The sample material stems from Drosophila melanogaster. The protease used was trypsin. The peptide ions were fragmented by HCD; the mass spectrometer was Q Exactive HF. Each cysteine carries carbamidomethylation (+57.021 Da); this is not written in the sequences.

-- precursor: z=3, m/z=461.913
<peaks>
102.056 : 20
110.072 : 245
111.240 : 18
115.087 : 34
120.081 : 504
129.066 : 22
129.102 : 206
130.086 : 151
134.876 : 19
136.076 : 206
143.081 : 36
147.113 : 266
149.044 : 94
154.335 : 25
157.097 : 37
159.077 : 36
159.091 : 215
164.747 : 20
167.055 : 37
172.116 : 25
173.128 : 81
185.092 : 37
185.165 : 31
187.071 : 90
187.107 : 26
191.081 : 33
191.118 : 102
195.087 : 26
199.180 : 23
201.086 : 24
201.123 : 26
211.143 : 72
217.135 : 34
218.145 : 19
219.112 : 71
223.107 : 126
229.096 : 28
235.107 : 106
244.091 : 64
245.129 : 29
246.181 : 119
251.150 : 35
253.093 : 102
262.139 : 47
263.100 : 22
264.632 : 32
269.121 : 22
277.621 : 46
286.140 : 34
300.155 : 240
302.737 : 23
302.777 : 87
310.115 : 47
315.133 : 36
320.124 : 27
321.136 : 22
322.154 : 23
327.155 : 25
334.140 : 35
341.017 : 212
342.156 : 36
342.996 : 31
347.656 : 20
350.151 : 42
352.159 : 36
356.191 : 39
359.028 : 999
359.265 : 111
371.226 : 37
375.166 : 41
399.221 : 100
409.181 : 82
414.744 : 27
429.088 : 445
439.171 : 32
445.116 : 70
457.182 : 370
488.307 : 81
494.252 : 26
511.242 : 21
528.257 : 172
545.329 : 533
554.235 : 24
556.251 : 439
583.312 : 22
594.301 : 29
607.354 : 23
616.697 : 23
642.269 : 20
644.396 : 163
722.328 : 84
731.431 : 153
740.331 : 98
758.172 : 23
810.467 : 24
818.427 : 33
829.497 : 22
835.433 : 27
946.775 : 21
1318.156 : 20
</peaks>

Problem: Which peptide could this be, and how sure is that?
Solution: FGHDVPSVGELVK
Estimated confidence: 99%
Competing matches: none

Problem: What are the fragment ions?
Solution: 147.113: y1, 246.181: y2, 359.265: y3, 488.307: y4, 545.329: y5, 644.396: y6, 731.431: y7, 414.744: y8(2+), 342.156: b3, 457.182: b4, 229.096: b4(2+), 556.251: b5, 327.155: b6(2+), 740.331: b7, 129.102: y1-18, 130.086: y1-17, 810.467: y8-18, 439.171: b4-18, 722.328: b7-18, 528.257: a5, 286.140: internal VGE, 300.155: internal GEL, 310.115: internal GHD, 352.159: internal HDV, 399.221: internal VGEL, 409.181: internal GHDV, 583.312: internal PSVGEL, 102.056: Imm-E, 110.072: Imm-H, 120.081: Imm-F